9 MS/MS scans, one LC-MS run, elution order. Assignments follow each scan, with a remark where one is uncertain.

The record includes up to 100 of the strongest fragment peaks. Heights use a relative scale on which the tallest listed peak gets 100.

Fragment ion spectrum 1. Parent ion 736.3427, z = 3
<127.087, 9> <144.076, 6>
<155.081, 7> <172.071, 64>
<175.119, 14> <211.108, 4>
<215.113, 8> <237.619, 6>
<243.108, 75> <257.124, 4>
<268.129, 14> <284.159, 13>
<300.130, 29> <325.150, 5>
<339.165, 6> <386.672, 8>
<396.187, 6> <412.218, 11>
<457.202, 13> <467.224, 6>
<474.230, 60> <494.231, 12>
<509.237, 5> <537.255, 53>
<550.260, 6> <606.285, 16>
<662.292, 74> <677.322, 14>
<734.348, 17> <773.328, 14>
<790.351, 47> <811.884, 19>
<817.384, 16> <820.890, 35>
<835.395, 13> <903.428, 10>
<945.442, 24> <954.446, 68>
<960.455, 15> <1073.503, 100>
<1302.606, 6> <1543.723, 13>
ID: GASGP(ox)AGPP(ox)GAQGPP(ox)GLQGMP(ox)GER - very low or GASGPAGPP(ox)GAQGP(ox)P(ox)GLQGMP(ox)GER - very low or GASGPAGP(ox)P(ox)GAQGPP(ox)GLQGMP(ox)GER - very low
Same sequence; the site is what is uncertain.
Fragment annotation for the first candidate:
  127.087 GP-CO internal
  155.081 GP internal
  175.119 y1
  211.108 PP(ox) internal
  237.619 y4²⁺
  257.124 GAQ internal
  268.129 GPP(ox) internal
  284.159 P(ox)GL internal
  325.150 GPP(ox)G internal
  339.165 P(ox)AGP internal
  386.672 y7-H2O²⁺
  396.187 QGPP(ox) internal
  412.218 P(ox)GLQ internal
  457.202 b6
  467.224 PP(ox)GAQ internal
  474.230 y4
  509.237 P(ox)AGPP(ox)G internal
  537.255 y10²⁺
  662.292 y6
  773.328 y7-NH3
  790.351 y7
  903.428 y8
  960.455 y9
  1073.503 y10

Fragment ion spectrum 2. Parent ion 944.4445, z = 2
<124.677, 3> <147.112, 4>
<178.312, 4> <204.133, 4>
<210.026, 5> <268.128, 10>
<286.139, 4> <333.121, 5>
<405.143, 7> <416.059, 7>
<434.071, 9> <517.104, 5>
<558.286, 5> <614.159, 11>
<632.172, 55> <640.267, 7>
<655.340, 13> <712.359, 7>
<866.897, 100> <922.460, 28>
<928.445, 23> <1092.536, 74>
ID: VGPP(ox)GSNGNP(ox)GPP(ox)GPP(ox)GPSGK - very low
Fragment annotation:
  147.112 y1
  204.133 y2
  268.128 GPP(ox) internal
  558.286 y6
  655.340 y7
  712.359 y8
  922.460 y10
  1092.536 y12

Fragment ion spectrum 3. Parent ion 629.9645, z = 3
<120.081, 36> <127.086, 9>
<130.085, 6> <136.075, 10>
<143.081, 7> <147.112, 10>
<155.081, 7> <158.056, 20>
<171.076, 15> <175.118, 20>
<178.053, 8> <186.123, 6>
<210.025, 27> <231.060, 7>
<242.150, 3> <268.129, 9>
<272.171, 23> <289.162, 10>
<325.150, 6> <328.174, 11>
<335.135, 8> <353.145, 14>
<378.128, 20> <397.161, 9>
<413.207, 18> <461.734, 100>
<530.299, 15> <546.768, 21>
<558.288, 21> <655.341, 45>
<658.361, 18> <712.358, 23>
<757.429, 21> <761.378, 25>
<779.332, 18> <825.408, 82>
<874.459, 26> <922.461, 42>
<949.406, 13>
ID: VGPP(ox)GSNGNP(ox)GPP(ox)GPP(ox)GPSGK - very low
Fragment annotation:
  127.086 GP-CO internal
  130.085 y1-NH3
  143.081 P(ox)G-CO internal
  147.112 y1
  155.081 GP internal
  171.076 P(ox)G internal
  186.123 y2-H2O
  268.129 GPP(ox) internal
  325.150 GPP(ox)G internal
  328.174 y7²⁺
  413.207 y9²⁺
  461.734 y10²⁺
  546.768 y12²⁺
  558.288 y6
  655.341 y7
  712.358 y8
  779.332 b9-NH3
  825.408 y9
  922.461 y10
  949.406 b11-NH3

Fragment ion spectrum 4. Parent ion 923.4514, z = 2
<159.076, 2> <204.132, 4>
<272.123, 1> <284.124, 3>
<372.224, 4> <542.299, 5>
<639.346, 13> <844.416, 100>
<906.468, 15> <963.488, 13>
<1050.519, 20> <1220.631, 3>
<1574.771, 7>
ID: TGP(ox)P(ox)GPSGISGPP(ox)GPP(ox)GPAGK - medium
Fragment annotation:
  159.076 b2
  204.132 y2
  272.123 b3
  284.124 GP(ox)P(ox) internal
  372.224 y4
  639.346 y7
  844.416 y19²⁺
  906.468 y10
  963.488 y11
  1050.519 y12
  1220.631 y14
  1574.771 y18

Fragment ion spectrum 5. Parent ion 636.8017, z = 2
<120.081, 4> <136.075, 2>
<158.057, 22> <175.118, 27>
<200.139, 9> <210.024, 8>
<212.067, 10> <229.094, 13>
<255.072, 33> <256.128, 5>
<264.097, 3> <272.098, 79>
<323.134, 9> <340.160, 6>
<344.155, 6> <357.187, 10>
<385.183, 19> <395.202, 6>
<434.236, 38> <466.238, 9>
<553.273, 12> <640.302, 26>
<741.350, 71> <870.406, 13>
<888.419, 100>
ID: (carb)-NNLFTSSAGYR - fairly high
Calculated mass: 1271.5895 Da
Error: -0.5 ppm
Fragment annotation:
  120.081 immonium F
  136.075 immonium Y
  158.057 b1
  175.118 y1
  255.072 b2-NH3
  272.098 b2
  357.187 a3
  385.183 b3
  395.202 y3
  466.238 y4
  553.273 y5
  640.302 y6
  741.350 y7
  870.406 y8-H2O
  888.419 y8

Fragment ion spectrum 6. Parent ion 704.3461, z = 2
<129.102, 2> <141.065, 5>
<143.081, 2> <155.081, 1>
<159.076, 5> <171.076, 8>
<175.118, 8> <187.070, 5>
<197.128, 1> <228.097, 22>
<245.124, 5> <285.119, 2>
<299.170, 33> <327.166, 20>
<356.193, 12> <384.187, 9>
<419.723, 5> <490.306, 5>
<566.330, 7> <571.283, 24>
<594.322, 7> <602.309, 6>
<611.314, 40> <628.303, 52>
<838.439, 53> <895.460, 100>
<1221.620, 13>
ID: GEP(ox)GGVGPIGPP(ox)GER - very low
Fragment annotation:
  143.081 P(ox)G-CO internal
  155.081 GP internal
  159.076 a2
  171.076 P(ox)G internal
  175.118 y1
  187.070 b2
  228.097 P(ox)GG internal
  327.166 P(ox)GGV internal
  384.187 P(ox)GGVG internal
  419.723 y8²⁺
  571.283 y5
  602.309 y13-H2O²⁺
  611.314 y13²⁺
  628.303 y6
  838.439 y8
  895.460 y9
  1221.620 y13

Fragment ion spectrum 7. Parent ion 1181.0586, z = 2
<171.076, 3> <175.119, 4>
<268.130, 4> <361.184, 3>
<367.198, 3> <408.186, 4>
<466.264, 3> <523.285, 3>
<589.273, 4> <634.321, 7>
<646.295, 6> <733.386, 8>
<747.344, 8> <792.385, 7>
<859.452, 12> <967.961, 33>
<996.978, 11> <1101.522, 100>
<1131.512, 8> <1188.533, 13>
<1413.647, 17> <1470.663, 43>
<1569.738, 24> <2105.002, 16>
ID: TGPP(ox)GPP(ox)GVVGPQGPTGETGPMGER - very low
Fragment annotation:
  171.076 P(ox)G internal
  175.119 y1
  268.130 GPP(ox) internal
  361.184 y3
  367.198 PP(ox)GV internal
  408.186 b5-H2O
  466.264 PP(ox)GVV internal
  523.285 PP(ox)GVVG internal
  589.273 y5
  646.295 y6
  747.344 y7
  792.385 b9
  996.978 y21²⁺
  1131.512 y11
  1188.533 y12
  1413.647 y14
  1470.663 y15
  1569.738 y16

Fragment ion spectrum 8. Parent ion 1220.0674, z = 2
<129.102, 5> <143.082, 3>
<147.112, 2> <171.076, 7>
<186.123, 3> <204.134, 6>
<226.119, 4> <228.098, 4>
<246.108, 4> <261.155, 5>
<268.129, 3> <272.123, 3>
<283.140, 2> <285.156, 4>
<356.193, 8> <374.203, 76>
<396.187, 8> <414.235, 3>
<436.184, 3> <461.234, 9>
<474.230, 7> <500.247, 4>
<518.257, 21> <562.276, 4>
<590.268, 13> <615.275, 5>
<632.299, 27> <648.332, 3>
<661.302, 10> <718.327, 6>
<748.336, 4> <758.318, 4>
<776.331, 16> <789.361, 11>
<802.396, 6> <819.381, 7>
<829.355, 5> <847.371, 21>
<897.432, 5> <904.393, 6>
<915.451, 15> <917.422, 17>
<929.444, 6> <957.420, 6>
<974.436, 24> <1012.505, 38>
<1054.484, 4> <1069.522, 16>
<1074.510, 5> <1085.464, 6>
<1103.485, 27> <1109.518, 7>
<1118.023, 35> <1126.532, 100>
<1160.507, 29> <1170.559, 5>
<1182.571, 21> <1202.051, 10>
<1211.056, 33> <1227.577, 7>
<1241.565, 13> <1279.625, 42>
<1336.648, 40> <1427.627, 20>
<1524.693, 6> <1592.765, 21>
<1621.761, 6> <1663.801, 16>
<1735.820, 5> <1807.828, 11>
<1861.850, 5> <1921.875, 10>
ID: GEP(ox)GPQGHAGAQGPP(ox)GPP(ox)GINGSP(ox)GGK - medium
Fragment annotation:
  129.102 y1-H2O
  143.082 P(ox)G-CO internal
  147.112 y1
  171.076 P(ox)G internal
  186.123 y2-H2O
  204.134 y2
  226.119 PQ internal
  228.098 P(ox)GG internal
  261.155 y3
  268.129 P(ox)GP internal
  272.123 a3
  283.140 GPQ internal
  285.156 GIN internal
  356.193 y4-H2O
  374.203 y4
  396.187 P(ox)GPQ internal
  436.184 b5-H2O
  461.234 y5
  500.247 y6-H2O
  518.257 y6
  590.268 P(ox)GPQGH internal
  615.275 y7-NH3
  632.299 y7
  748.336 a8
  758.318 b8-H2O
  776.331 b8
  829.355 b9-H2O
  847.371 b9
  904.393 b10
  915.451 y10
  929.444 y21²⁺
  957.420 b11-H2O
  1012.505 y11
  1069.522 y12
  1103.485 b12
  1118.023 y25-H2O²⁺
  1160.507 b13
  1182.571 y13
  1211.056 precursor-H2O²⁺
  1279.625 y14
  1336.648 y15
  1427.627 b16
  1524.693 b17
  1592.765 y18
  1663.801 y19
  1807.828 b20
  1921.875 b21

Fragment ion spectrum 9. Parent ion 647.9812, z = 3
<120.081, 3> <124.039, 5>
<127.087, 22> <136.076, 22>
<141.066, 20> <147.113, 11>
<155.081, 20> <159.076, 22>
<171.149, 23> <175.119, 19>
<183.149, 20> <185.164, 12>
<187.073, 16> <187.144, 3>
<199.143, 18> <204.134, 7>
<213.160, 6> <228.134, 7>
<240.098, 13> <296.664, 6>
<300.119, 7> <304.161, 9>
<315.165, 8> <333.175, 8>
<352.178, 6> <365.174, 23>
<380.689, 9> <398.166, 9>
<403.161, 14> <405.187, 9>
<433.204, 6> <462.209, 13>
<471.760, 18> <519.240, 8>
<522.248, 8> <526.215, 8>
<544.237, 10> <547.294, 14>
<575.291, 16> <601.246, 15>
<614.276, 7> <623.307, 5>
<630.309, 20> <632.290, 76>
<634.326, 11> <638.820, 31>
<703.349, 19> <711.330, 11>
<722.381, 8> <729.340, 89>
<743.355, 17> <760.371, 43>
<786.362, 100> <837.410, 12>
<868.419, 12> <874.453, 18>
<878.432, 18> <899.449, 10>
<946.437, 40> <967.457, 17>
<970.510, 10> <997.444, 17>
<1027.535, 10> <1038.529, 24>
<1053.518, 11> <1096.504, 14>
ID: GEP(ox)GPHGIQGPIGPP(ox)GEEGK - medium
Fragment annotation:
  127.087 GP-CO internal
  147.113 y1
  155.081 GP internal
  159.076 a2
  187.073 b2
  204.134 y2
  300.119 b3
  315.165 y3-H2O
  333.175 y3
  365.174 y7²⁺
  405.187 P(ox)GPH internal
  462.209 P(ox)GPHG internal
  519.240 y5
  522.248 b11²⁺
  526.215 PP(ox)GEE internal
  575.291 P(ox)GPHGI internal
  614.276 y6-H2O
  632.290 y6
  703.349 b15-H2O²⁺
  711.330 y7-H2O
  729.340 y7
  786.362 y8
  878.432 y18²⁺
  899.449 y9
  946.437 b10
  1053.518 y11

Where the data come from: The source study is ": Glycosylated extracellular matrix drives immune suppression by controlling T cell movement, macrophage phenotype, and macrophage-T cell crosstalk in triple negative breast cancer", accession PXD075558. Material from Homo sapiens was analysed. The peptides result from digestion with trypsin. Instrument = Q Exactive.